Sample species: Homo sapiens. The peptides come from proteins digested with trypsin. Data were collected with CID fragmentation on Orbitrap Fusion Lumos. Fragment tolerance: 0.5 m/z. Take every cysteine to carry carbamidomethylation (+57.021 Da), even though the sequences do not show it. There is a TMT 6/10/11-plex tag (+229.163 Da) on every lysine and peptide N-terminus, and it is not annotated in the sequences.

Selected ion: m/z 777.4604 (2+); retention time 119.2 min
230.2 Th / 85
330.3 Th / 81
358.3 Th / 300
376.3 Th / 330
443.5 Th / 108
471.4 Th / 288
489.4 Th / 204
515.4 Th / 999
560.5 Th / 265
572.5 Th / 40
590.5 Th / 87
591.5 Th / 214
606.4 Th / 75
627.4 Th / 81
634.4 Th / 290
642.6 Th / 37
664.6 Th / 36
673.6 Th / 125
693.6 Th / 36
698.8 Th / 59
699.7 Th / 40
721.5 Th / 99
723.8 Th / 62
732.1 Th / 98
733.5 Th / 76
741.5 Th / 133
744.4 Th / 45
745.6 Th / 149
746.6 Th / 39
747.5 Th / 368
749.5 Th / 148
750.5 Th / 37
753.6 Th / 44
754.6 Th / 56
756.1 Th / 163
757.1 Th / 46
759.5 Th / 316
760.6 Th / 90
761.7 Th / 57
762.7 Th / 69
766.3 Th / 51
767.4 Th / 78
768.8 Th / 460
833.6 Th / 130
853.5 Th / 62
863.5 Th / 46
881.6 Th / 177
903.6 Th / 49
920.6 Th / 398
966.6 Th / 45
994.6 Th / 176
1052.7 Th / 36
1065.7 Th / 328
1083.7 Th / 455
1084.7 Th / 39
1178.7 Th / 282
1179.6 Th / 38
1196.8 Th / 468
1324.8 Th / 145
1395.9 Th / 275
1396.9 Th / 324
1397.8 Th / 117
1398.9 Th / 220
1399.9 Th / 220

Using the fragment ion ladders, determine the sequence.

The precursor sits at m/z 777.4604 with charge 2+, so the neutral mass is 1552.906 Da.

Stepping through the y ions from the C-terminus, beginning from water plus a proton (19.018):
y1 376.3: +357.3 = K(+229.16)
y2 489.4: +113.1 = L/I
y3 560.5: +71.1 = A
y4 673.6: +113.1 = L/I
y5 833.6: +160.0 = C(+57.02)
y6 920.6: +87.0 = S
y7 1083.7: +163.1 = Y
y8 1196.8: +113.1 = L/I
Going from the last y ion to the whole peptide (MH+): 357.1 = Q with the terminal +229.16

b ions read from the N-terminal end; the starting point is a proton (1.007):
b1 358.3: +357.3 = Q with the terminal +229.16
b2 471.4: +113.1 = L/I
b3 634.4: +163.0 = Y
b4 721.5: +87.1 = S
b5 881.6: +160.1 = C(+57.02)
b6 994.6: +113.0 = L/I
b7 1065.7: +71.1 = A
b8 1178.7: +113.0 = L/I
MH+ less water exceeds the last b ion by 357.2, corresponding to K(+229.16)

QLYSCIALK matches; calculated mass 1552.905 Da. The ladders do not distinguish L from I.

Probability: 0.99
Fragment annotation:
| m/z | ion |
|---|---|
| 1196.8 | y(8) |
| 768.8 | parent-H2O++ |
| 1083.7 | y(7) |
| 920.6 | y(6) |
| 376.3 | y(1) |
| 1065.7 | b(7) |
| 358.3 | b(1) |
| 634.4 | b(3) |
| 471.4 | b(2) |
| 1178.7 | b(8) |
| 560.5 | y(3) |
| 489.4 | y(2) |
| 881.6 | b(5) |
| 994.6 | b(6) |
| 833.6 | y(5) |
| 673.6 | y(4) |
| 443.5 | a(2) |
| 721.5 | b(4) |
| 330.3 | a(1) |
| 606.4 | a(3) |
| 853.5 | a(5) |
| 903.6 | y(6)-NH3 |
| 863.5 | b(5)-H2O |
| 966.6 | a(6) |
| 1084.7 | y(7) isotope |
| 1179.6 | b(8) isotope |
| 693.6 | a(4) |